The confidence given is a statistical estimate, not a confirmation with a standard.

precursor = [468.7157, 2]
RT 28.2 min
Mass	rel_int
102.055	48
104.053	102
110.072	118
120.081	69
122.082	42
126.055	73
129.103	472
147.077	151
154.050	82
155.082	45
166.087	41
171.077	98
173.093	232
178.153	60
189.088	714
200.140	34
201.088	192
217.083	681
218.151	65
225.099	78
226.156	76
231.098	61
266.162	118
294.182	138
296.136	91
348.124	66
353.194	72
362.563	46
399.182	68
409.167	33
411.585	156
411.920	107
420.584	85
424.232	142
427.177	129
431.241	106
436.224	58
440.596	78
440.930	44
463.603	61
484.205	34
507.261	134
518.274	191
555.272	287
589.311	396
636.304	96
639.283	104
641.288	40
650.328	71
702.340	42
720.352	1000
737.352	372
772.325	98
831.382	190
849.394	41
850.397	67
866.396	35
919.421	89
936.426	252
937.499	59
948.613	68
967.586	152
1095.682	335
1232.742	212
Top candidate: SEMASHKF [secure, 99%]
Matched intensity: 51%
Source protein: 3',5'-cyclic-AMP phosphodiesterase 4A (PDE4A, P27815)
Location: 255-262
Neutral mass: 935.417 Da
Fragment assignments:
102.06	E immonium
104.05	M immonium
110.07	H immonium
120.08	F immonium
166.09	y1
189.09	a2
217.08	b2
225.10	internal SH
266.16	internal HK
294.18	y2
296.14	internal ASH
348.12	b3
353.19	internal SHK
424.23	internal ASHK
427.18	internal MASH
431.24	y3
518.27	y4
589.31	y5
702.34	y6-H2O
720.35	y6
831.38	y7-H2O
849.39	y7
936.43	precursor

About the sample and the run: The sample analysed here came from Homo sapiens. HLA class I complexes immunoprecipitated with W6/32 antibody, eluted with acetic acid, peptides separated on ProSwift RP-1S into two pooled fractions (even/odd), label-free, Orbitrap Fusion Lumos. Sample details: strain: HCT116; material: colon cancer cells. Take into account that no protease digestion was applied to these peptides. Run on Orbitrap Fusion Lumos.